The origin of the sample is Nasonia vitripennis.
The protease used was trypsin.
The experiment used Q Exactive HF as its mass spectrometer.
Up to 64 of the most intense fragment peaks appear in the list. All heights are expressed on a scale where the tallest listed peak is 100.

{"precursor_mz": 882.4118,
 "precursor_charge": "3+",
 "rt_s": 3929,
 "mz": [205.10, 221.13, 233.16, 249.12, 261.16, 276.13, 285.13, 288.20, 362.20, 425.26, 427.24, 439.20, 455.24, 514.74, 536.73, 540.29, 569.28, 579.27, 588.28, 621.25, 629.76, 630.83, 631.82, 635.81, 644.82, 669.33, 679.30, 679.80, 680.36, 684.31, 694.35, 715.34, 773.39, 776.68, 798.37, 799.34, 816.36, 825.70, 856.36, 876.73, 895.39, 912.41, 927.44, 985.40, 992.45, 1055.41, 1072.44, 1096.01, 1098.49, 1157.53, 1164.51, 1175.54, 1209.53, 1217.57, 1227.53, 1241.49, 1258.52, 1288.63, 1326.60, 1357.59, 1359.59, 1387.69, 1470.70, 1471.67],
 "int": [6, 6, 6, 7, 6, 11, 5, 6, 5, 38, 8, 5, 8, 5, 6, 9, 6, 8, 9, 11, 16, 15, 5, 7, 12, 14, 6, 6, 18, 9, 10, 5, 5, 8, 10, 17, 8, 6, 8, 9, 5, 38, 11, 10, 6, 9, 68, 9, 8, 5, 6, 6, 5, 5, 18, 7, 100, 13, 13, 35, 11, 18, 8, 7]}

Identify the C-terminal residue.
Arginine, written R.

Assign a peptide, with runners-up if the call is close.
1. GIFHNDDKTFLVWC(cam)NEEDHLR | 99%

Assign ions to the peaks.
221.13  internal TF-CO
233.16  internal IF-CO
249.12  internal TF
261.16  internal IF
285.13  internal FH
288.20  y2
362.20  internal TFL
425.26  y3
427.24  a4
455.24  b4
514.74  b9++
536.73  y8++
540.29  y4
569.28  b5
579.27  b10-H2O++
588.28  b10++
621.25  y9-NH3++
629.76  y9++
635.81  b11-H2O++
644.82  b11++
669.33  y5
679.30  y10++
679.80  y10++ 13C
684.31  b6
694.35  b12++
776.68  y18+++
798.37  y6
799.34  b7
876.73  parent-NH3+++
895.39  y7-NH3
912.41  y7
927.44  b8
1055.41  y8-NH3
1072.44  y8
1096.01  y17++
1157.53  b10-H2O
1164.51  y18++
1175.54  b10
1227.53  b20-NH3++
1241.49  y9-NH3
1258.52  y9
1288.63  b11
1357.59  y10
1387.69  b12